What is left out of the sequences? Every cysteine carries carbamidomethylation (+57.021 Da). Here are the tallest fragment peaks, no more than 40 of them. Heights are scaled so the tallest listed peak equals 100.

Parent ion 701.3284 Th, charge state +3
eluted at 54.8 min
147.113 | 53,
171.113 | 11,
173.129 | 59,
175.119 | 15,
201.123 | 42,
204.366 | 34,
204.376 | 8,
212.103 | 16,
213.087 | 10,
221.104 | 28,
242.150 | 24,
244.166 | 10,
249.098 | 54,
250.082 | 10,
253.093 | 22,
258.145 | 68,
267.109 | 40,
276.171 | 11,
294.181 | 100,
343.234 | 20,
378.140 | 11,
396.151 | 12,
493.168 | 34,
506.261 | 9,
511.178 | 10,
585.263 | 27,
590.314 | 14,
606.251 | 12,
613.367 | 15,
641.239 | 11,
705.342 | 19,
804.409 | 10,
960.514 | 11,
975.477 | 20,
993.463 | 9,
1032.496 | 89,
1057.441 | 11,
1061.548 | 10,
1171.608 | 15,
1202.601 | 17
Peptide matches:
  EHEDLKDEIDSREPDFK (prob. 90%)
Mods: none
Chemical formula: C89H136N24O35
Calculated monoisotopic mass: 2100.9600 Da
Error: +1.6 ppm
Intensity explained: 35%
Cleavages seen: 7 of 16
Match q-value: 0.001
Precursor neutral mass: 2100.963 Da
Residues whose order the peaks leave open: E1-H2, L5-I9, D10-E13, P14-D15
Fragment matches:
294.181,y2+
249.098,b2-H2O+
147.113,y1+
267.109,b2+
493.168,b4-H2O+
396.151,b3+
606.251,b5-H2O+
378.140,b3-H2O+
276.171,y2-H2O+
511.178,b4+
506.261,y4+
993.463,y8+

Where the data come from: Protein digestion was performed with trypsin. The instrument in this experiment was Q Exactive.